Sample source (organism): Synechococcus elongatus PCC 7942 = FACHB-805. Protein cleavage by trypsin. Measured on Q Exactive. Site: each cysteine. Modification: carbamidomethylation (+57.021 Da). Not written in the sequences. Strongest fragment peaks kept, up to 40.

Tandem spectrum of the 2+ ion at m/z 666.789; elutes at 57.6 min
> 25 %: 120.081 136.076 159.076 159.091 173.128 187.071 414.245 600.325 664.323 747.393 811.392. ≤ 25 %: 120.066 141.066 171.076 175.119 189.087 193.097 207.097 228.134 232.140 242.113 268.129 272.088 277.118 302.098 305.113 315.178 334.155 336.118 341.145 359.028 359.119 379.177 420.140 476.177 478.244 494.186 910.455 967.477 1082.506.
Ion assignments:
159.08,a_2
747.39,y_6-CH4SO
136.08,Imm-Y
187.07,b_2
600.33,y_5-CH4SO
120.08,Imm-F
664.32,y_5
159.09,Imm-W
811.39,y_6
414.25,y_4-CH4SO
967.48,y_8-CH4SO
478.24,y_4
302.10,b_3
359.12,b_4
232.14,y_2
379.18,y_3
336.12,int DGY
910.46,y_7-CH4SO
175.12,y_1
1082.51,y_9-CH4SO
315.18,y_3-CH4SO
334.16,int FW
Top hit: DADGYFWVM(ox)GR
ID confidence: almost certain
Mods: oxidation on M9; Molecular formula: C60H81N15O18S; Calculated monoisotopic mass: 1331.5605 Da; Explained intensity: 73%; Backbone bonds with an ion: 9 of 10; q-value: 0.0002; Source protein: Acetyl-coenzyme A synthetase (acsA, Q31NI7); Protein's organism: Synechococcus elongatus; Order not shown by the fragments: D1-A2